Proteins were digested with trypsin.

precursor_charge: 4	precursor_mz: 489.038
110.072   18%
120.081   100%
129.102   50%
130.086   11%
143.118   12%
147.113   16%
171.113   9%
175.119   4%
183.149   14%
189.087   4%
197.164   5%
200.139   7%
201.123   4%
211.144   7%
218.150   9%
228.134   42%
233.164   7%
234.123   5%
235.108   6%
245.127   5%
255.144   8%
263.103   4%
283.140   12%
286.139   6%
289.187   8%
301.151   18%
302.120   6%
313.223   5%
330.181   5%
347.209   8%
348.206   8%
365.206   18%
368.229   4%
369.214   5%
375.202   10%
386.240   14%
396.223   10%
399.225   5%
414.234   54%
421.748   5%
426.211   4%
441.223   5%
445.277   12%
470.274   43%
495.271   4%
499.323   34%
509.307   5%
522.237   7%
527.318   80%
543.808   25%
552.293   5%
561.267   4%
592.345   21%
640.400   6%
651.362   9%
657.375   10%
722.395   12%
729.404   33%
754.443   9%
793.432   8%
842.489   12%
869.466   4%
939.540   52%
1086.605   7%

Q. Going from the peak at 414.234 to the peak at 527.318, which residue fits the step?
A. The observed gap, 113.084, agrees with the residue mass of leucine or isoleucine (L/I), 113.084.

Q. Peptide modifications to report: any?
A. No, none to report.

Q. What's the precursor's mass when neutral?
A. Using (m/z − 1.00728) × 4, the mass is 1952.123 Da.

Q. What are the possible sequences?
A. KGDIILGGLFPIHFGVAAK
Match probability: 0.99

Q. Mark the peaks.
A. 110.07: H immonium, 120.08: F immonium, 129.10: y_1-H2O, 130.09: y_1-NH3, 143.12: int(LG-CO), 147.11: y_1, 171.11: int(LG), 183.15: int(PI-CO), 200.14: y_2-H2O, 201.12: y_2-NH3, 211.14: int(PI), 218.15: y_2, 228.13: int(LGG), 245.13: int(FP), 283.14: b_3-H2O, 286.14: int(GDI), 289.19: y_3, 301.15: b_3, 365.21: y_7++, 369.21: b_8-NH3++, 375.20: int(GGLF), 386.24: a_4, 396.22: b_4-H2O, 399.23: int(GDII), 414.23: b_4, 421.75: y_8++, 441.22: int(HFGV), 445.28: y_5, 470.27: y_9++, 495.27: int(FPIH), 499.32: a_5, 509.31: b_5-H2O, 527.32: b_5, 543.81: y_10++, 552.29: int(PIHFG), 592.35: y_6, 640.40: b_6, 651.36: int(PIHFGV), 657.38: y_13++, 729.40: y_7, 754.44: b_8, 842.49: y_8, 939.54: y_9, 1086.61: y_10

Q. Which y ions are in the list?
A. y1, y2, y3, y5, y6, y7, y8, y9, y10 and y13.

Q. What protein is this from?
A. Extracellular calcium-sensing receptor (Casr, Q9QY96), residues 29 to 47.